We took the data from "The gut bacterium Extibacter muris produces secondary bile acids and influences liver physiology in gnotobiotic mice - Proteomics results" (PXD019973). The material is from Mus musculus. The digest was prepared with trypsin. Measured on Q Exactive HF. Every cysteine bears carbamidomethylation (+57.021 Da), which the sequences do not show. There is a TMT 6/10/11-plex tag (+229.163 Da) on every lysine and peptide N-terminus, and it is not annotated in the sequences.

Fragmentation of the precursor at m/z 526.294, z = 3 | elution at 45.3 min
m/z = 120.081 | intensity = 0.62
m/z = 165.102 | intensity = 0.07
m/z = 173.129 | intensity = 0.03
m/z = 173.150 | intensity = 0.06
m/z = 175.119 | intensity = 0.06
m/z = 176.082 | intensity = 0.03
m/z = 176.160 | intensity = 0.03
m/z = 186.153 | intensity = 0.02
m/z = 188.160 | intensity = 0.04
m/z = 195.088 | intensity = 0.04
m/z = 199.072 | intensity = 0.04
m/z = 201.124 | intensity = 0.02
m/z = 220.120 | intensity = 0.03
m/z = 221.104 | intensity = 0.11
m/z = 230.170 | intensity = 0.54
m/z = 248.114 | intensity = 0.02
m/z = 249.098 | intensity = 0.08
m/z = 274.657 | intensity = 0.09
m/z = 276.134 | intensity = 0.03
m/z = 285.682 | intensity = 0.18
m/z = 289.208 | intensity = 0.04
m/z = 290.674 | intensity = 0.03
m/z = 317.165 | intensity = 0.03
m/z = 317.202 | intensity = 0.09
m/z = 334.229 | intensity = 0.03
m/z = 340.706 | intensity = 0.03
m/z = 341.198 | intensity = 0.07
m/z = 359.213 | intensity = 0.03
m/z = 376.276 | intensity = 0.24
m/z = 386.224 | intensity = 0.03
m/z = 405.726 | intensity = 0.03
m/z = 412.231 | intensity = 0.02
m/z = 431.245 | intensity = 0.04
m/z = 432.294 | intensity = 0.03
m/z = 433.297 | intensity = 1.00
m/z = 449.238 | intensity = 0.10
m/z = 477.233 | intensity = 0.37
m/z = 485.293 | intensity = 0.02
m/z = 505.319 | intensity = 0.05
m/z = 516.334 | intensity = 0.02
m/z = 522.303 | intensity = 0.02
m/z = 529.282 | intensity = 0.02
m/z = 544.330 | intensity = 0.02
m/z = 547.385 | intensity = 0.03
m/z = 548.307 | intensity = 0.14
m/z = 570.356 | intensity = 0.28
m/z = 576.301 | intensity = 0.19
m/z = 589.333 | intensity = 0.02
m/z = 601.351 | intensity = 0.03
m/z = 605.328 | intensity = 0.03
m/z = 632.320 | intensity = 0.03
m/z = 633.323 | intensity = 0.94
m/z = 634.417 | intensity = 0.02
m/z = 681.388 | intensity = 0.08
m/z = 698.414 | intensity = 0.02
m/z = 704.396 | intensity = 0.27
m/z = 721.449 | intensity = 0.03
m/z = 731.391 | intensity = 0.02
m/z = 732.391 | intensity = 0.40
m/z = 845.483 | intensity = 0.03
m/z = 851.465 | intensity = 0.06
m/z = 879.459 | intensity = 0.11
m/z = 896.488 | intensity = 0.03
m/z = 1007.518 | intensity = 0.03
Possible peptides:
1. SCVGVFQHGK | secure, 99%
Bond coverage: 9 of 9
Specificity: one end was not made by the enzyme
Labelled peaks: y1 = 376.28, y2 = 433.30, y3 = 570.36, y3++ = 285.68, y4 = 698.41, y5 = 845.48, b1 = 317.20, b2 = 477.23, b3 = 576.30, b4 = 633.32, b5 = 732.39, b6 = 879.46, b7 = 1007.52, y4-NH3 = 681.39, y4-NH3++ = 341.20, a1 = 289.21, a2 = 449.24, a3 = 548.31, a4 = 605.33, a5 = 704.40, a6 = 851.47, internal HG = 195.09, internal FQ = 276.13, F immonium = 120.08, tag ion = 230.17